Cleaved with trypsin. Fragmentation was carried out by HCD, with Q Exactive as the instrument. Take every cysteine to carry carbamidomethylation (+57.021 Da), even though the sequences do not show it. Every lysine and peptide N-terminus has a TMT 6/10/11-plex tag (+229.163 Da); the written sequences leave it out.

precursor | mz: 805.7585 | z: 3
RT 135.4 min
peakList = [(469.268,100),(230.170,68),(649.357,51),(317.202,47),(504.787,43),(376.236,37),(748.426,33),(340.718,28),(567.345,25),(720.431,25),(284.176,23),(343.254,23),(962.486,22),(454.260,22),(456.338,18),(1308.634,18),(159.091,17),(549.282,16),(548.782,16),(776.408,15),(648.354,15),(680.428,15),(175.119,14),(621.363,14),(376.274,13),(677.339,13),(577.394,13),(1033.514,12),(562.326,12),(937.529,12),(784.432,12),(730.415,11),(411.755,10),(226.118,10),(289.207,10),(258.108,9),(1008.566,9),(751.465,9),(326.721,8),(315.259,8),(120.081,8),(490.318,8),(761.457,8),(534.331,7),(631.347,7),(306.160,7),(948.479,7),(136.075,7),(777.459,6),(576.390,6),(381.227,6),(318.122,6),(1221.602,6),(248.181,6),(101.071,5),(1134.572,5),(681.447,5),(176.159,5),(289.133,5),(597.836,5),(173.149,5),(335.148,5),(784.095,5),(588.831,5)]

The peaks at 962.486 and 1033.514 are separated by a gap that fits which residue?
The distance between the peaks is 71.028, which fits the residue mass of alanine (A), 71.037.

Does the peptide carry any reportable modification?
No, none to report.

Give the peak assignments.
175.12  y1 +R
335.15  y2 +C
549.28  y4 +TL
677.34  y5 +Q
776.41  y6 +V
962.49  y7 +W
1033.51  y8 +A
1134.57  y9 +T
1221.60  y10 +S
1308.63  y11 +S
317.20  b1 +S
454.26  b2 +H
567.35  b3 +L
284.18  b3^2
680.43  b4 +L
340.72  b4^2
751.47  b5 +A
376.24  b5^2
411.76  b6^2 +A
937.53  b7 +D
469.27  b7^2
1008.57  b8 +A
504.79  b8^2
597.84  b10^2 +VS
318.12  y2-17
588.83  b10-18^2
289.21  a1
258.11  internal AAD
101.07  immonium Q
159.09  immonium W
230.17  tag ion

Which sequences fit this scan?
SHLLAADAVSSTAWVQTLCR
Posterior probability: 99%

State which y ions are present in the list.
y1, y2, y4, y5, y6, y7, y8, y9, y10 and y11.

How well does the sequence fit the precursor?
Calculated m/z: 805.7599; error: -1.8 ppm.

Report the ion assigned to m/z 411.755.
The ion b6^2 gives the peak at m/z 411.755; it corresponds to the first 6 residues (SHLLAA), charge 2+.

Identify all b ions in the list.
b1, b2, b3, b4, b5, b6, b7, b8 and b10.